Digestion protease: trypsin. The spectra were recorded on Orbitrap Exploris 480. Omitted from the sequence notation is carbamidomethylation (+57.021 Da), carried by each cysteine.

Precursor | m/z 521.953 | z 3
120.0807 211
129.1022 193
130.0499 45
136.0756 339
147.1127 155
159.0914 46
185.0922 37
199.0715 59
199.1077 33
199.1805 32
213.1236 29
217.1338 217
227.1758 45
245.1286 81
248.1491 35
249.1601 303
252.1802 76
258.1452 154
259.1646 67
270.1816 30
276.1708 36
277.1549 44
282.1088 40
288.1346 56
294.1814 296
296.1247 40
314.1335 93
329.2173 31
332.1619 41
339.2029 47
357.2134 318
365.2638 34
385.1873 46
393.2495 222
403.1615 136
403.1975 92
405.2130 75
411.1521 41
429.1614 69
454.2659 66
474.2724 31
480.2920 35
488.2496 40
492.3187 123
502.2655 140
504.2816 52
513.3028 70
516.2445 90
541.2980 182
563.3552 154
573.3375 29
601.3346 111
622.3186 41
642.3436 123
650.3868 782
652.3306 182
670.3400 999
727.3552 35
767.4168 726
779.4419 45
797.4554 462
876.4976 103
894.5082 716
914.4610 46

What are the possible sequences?
KIDPSEPFSAVVFK (confidence 0.99)

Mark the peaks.
imm(F) at 120.0807; y1-H2O at 129.1022; y1 at 147.1127; internal PS at 185.0922; internal PF-CO at 217.1338; internal PF at 245.1286; internal SAV at 258.1452; internal AVV at 270.1816; y2-H2O at 276.1708; y2-NH3 at 277.1549; y2 at 294.1814; internal PSE-H2O at 296.1247; internal PSE at 314.1335; a3 at 329.2173; internal PFS at 332.1619; b3-H2O at 339.2029; b3 at 357.2134; y3 at 393.2495; internal PFSA at 403.1975; internal FSAV at 405.2130; internal DPSE at 429.1614; b4 at 454.2659; y4 at 492.3187; internal PFSAV at 502.2655; a5 at 513.3028; b5 at 541.2980; y5 at 563.3552; internal PFSAVV at 601.3346; a6 at 642.3436; y6 at 650.3868; b6-H2O at 652.3306; b6 at 670.3400; y7-H2O at 779.4419; y7 at 797.4554; y8-H2O at 876.4976; y8 at 894.5082; b8 at 914.4610

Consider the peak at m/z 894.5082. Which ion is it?
That peak, m/z 894.5082, is y8: the last 8 residues (PFSAVVFK), charge 1+.